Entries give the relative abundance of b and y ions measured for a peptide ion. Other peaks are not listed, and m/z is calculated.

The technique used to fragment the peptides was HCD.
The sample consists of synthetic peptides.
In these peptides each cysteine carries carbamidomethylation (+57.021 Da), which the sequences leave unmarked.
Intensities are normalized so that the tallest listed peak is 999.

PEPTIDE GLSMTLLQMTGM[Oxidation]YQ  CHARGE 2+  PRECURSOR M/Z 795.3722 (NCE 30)
(147.076,909) "y1"
(171.113,150) "b2"
(258.145,240) "b3"
(310.140,999) "y2"
(457.175,120) "y3"
(490.233,140) "b5"
(514.197,180) "y4"
(603.317,160) "b6"
(615.244,280) "y5"
(716.401,60) "b7"
(746.285,230) "y6"
(874.343,160) "y7"
(987.427,70) "y8"

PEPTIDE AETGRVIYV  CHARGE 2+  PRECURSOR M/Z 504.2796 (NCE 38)
(118.086,280) "y1"
(201.087,350) "b2"
(258.132,20) "b5++"
(281.150,350) "y2"
(302.135,20) "b3"
(307.666,10) "b6++"
(515.257,509) "b5"
(614.326,500) "b6"
(649.403,30) "y5"
(706.425,210) "y6"
(727.410,460) "b7"
(807.472,999) "y7"
(890.473,100) "b8"
(936.515,70) "y8"

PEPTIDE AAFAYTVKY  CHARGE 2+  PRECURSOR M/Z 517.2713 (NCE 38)
(143.081,310) "b2"
(182.081,240) "y1"
(290.150,380) "b3"
(310.176,999) "y2"
(361.187,60) "b4"
(409.245,180) "y3"
(510.292,190) "y4"
(673.356,230) "y5"
(744.393,180) "y6"
(891.461,60) "y7"
(962.498,20) "y8"